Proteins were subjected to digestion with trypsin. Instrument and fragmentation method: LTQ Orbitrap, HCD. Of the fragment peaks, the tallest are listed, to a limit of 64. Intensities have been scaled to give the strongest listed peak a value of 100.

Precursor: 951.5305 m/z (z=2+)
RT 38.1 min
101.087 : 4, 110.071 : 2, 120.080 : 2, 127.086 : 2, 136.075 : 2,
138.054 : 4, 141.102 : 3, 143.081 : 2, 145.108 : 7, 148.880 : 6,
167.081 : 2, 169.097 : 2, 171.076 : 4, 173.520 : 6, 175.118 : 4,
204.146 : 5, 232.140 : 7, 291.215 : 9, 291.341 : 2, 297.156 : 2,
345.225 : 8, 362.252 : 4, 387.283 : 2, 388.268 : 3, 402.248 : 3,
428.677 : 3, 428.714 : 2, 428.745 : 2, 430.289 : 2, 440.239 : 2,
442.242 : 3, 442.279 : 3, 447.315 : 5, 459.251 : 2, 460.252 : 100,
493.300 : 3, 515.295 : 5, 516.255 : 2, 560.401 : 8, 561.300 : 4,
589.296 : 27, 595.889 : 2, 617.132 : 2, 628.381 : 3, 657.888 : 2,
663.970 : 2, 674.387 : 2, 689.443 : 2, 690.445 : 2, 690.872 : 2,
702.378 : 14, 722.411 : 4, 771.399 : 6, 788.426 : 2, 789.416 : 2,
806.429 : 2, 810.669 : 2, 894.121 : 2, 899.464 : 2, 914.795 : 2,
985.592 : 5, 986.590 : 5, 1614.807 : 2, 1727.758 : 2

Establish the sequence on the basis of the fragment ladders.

Converting the precursor at m/z 951.5305 (2+) to neutral mass gives 1901.046 Da.

y ladder (C-terminus first), start = water + proton (19.018):
y1 175.118: +156.100 = R
y2 447.315: +272.197 = K(+144.10)
y3 560.401: +113.086 = L/I
y4 689.443: +129.042 = E
y? 985.592: +296.149 = an unresolved gap
Subtracting the last y ion from MH+: 916.46 = an unresolved gap

Start at 1.007 (a proton) and follow the b series from the N-terminus:
b1 232.140: +231.133 = S with the terminal +144.10
b2 345.225: +113.085 = L/I
b3 460.252: +115.027 = D
b4 589.296: +129.044 = E
b5 702.378: +113.082 = L/I
b6 789.416: +87.038 = S

Joining the ladders at b 789.416 and y 985.592: 128.05 = Q

Putting the steps together: [iTRAQ4plex]-SLDELSQ<296.149>ELK[iTRAQ4plex]R. This is not a full sequence. Any L could be I.

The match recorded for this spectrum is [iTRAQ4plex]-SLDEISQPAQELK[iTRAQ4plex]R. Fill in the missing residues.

296.149 = PAQ (calculated 296.148)
Total: 1901.046 Da calculated, 1901.046 Da from the precursor.

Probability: 99%
Explained peaks: 460.252: b3, 589.296: b4, 702.378: b5, 345.225: b2, 560.401: y3, 145.108: whole tag, 232.140: b1, 771.399: b6-H2O, 986.590: y7 isotope, 204.146: a1, 447.315: y2, 985.592: y7, 561.300: a4, 175.118: y1, 442.242: b3-H2O, 141.102: int PA-CO, 493.300: y7++, 674.387: a5, 430.289: y2-NH3, 169.097: int PA, 789.416: b6, 689.443: y4, 297.156: int QPA, 899.464: b7-H2O